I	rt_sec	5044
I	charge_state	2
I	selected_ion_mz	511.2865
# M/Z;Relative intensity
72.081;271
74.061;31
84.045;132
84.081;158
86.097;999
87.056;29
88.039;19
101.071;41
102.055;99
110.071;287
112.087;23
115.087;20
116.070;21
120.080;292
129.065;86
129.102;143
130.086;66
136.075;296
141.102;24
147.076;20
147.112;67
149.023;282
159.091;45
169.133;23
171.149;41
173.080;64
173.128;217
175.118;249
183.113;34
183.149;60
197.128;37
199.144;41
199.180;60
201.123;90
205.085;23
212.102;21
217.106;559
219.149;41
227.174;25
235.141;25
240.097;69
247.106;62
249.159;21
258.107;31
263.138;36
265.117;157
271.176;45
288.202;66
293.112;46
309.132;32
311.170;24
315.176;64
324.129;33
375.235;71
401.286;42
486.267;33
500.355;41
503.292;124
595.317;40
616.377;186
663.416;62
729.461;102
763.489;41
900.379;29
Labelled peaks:
y1 +R: 175.118
y2 +L: 288.202
y3 +S: 375.235
y4 +Q: 503.292
y5 +L: 616.377
y6 +I: 729.461
b2 +EY: 293.112
y2-NH3: 271.176
y4-NH3: 486.267
a1: 102.055
a2: 265.117
imm. E-H2O: 84.045
imm. L/I: 86.097
imm. Q: 101.071
imm. R-NH3: 112.087
imm. Y: 136.075
Peptide matches:
1. EYILQSLR, 99%
Formula: C46H76N12O14
Calculated monoisotopic mass: 1020.5604 Da
Precursor error: -1.9 ppm
Matched intensity: 41%
Residues whose order the peaks leave open: E1-Y2

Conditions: Sample: Schistosoma mansoni. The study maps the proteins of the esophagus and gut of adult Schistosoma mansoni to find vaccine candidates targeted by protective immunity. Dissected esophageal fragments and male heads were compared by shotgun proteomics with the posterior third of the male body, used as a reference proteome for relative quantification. Experimental condition: material: male posterior third (back end); time: adult, 45 days after mouse infection; sex: male. Proteins were digested with trypsin.